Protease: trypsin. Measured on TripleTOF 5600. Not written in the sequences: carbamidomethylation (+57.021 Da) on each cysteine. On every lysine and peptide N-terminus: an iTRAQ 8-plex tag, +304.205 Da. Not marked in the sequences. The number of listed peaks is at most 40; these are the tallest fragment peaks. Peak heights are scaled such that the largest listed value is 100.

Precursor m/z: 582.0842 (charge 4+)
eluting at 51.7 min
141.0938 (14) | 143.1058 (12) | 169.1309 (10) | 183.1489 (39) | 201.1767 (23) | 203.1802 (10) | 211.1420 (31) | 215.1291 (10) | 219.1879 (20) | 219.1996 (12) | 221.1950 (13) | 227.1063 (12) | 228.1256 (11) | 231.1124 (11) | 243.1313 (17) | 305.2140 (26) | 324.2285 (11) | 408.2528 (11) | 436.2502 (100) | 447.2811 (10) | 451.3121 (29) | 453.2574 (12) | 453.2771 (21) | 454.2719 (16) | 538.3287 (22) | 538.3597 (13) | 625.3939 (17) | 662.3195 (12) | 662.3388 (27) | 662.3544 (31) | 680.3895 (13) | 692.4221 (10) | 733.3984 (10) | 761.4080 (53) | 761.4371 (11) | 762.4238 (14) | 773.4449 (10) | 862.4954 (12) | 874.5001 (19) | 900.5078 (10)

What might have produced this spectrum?
MPEVIPILEVQFSSK - 99%

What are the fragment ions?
{"436.2502": "b1", "761.4080": "b4", "662.3544": "b3", "451.3121": "y1", "305.2140": "tag ion", "874.5001": "b5", "625.3939": "y3", "538.3597": "y2", "408.2528": "a1", "324.2285": "IPI internal", "900.5078": "y5"}

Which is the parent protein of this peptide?
Synaptosomal-associated protein 47 (Snap47, Q8R570), residues 286 to 300.